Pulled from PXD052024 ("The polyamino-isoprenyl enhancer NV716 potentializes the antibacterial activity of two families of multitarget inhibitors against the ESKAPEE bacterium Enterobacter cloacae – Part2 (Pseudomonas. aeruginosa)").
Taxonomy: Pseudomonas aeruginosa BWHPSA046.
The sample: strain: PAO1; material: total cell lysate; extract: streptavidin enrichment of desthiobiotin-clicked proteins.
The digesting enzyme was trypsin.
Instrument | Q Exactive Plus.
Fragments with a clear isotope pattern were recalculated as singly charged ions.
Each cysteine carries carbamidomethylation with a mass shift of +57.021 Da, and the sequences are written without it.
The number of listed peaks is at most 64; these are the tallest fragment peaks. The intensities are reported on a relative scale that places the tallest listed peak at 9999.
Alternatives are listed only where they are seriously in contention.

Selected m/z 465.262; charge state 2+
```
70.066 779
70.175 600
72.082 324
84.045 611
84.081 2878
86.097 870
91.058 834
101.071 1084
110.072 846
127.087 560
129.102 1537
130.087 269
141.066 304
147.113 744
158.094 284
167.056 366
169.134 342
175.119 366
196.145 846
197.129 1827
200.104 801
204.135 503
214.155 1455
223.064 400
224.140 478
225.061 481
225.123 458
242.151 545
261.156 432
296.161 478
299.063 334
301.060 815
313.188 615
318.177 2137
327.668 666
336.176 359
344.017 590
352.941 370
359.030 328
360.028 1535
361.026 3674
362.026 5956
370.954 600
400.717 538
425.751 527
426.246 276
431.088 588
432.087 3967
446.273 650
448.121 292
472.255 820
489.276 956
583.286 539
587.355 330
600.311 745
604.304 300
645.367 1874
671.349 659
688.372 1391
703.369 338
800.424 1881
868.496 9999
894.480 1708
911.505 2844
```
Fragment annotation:
* 147.113 = y1 +K
* 204.135 = y2 +G
* 261.156 = y3 +G
* 318.177 = y4 +G
* 489.276 = y5 +K(+43.01)
* 688.372 = y7 +AQ
* 242.151 = b2 +QL
* 313.188 = b3 +A
* 129.102 = y1-H2O
* 130.087 = y1-NH3
* 472.255 = y5-NH3
* 600.311 = y6-NH3
* 671.349 = y7-NH3
* 336.176 = y7-NH3++
* 224.140 = b2-H2O
* 225.123 = b2-NH3
* 296.161 = b3-NH3
* 101.071 = a1
* 214.155 = a2
* 84.045 = Q-NH3 immonium
* 84.081 = K-NH3 immonium
* 86.097 = L/I immonium
Best candidate: QLAQK(+43.01)GGGK - probable
Bond coverage: 7 of 8
Protein match: Elongation factor G 1 (fusA, Q9HWD2)
Location: 606-614
Residues whose order the peaks leave open: Q1-L2